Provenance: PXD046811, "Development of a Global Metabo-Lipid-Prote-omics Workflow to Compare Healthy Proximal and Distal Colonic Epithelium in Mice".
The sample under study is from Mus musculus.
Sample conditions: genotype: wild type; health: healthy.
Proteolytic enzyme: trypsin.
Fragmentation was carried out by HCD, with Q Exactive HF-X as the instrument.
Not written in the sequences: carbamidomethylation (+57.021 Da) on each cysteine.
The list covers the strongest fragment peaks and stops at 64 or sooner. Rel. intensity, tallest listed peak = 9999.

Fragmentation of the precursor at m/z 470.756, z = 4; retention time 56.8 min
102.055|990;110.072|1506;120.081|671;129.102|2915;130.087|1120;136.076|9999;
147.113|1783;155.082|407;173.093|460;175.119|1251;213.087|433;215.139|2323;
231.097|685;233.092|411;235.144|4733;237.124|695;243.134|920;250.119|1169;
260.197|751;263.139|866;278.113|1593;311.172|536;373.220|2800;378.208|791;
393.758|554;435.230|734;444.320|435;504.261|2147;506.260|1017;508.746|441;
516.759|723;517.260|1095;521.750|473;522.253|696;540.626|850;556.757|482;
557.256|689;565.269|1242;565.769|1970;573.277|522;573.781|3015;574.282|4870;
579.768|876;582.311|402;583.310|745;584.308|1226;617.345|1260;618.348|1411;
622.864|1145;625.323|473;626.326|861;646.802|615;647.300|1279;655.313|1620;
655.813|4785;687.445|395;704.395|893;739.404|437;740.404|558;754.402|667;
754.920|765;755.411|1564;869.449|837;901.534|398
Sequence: LEETYTNKDVDKALLK - 0.99
Mods: none
Chemical formula: C83H138N20O29
Matched intensity: 30%
Bonds covered: 10 of 15
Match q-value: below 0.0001
Organism: Mus musculus
Order taken from the database: L1-E2, T6-K8, D11-K12, A13-L14
Peak identities:
102.06 imm. E
129.10 y1-H2O
130.09 y1-NH3
136.08 imm. Y
147.11 y1
215.14 a2
243.13 b2
260.20 y2
393.76 y7++
444.32 y4
622.86 y11++
687.45 y6
704.40 y12++
754.92 y13++
901.53 y8